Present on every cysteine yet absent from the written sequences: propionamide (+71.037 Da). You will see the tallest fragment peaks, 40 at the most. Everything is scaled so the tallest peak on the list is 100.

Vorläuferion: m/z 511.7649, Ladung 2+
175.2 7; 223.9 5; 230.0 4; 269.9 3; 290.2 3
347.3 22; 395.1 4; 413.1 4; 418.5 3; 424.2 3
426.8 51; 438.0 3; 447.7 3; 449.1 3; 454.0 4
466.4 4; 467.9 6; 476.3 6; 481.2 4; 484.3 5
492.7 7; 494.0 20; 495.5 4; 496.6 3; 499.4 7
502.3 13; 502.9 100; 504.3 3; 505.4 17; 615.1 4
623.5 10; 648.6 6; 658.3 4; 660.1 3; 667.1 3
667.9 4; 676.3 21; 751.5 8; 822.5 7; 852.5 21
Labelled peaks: 175.2 = y1 | 290.2 = y2 | 347.3 = y3 | 426.8 = y7(2+) | 495.5 = b5-18 | 502.9 = p-18(2+) | 623.5 = y5 | 676.3 = b6 | 751.5 = y6 | 852.5 = y7
Plausible peptides:
1. AVTQLYGDR (99%)
Mods: none | Molecular formula: C44H71N13O15 | Error: -3.9 ppm | Intensity explained: 60% | Bonds covered: 6 of 8 | Organism: Eubacterium maltosivorans | Precursor neutral mass: 1021.515 Da

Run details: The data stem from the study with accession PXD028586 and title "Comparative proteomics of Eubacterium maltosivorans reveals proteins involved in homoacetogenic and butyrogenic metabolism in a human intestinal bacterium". The sample under study is from Eubacterium maltosivorans. The sample: material: cells; time: late exponential phase. Proteolytic enzyme: trypsin. Run on LTQ Orbitrap, fragmented with CID. Expect fragment mass errors of up to 0.5 m/z.